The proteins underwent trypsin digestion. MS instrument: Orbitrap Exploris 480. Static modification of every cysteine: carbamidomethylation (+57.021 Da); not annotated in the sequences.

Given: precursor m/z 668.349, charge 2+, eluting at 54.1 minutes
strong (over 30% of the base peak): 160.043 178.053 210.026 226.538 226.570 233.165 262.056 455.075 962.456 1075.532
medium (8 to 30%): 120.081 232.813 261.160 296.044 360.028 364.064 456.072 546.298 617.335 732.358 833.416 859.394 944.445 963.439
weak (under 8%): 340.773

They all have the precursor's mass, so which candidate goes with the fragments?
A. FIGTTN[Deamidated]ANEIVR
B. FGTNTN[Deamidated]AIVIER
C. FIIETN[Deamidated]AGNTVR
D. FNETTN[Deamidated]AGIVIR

Answer: C
How many b and y ions match? 2 for A, 0 for B, 7 for C and 0 for D.

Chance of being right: 99%
Matched peaks:
  233.165 a2
  1075.532 y10
  962.456 y9
  833.416 y8
  261.160 b2
  732.358 y7
  120.081 Imm-F
  617.335 y6
  944.445 b9-NH3
  546.298 y5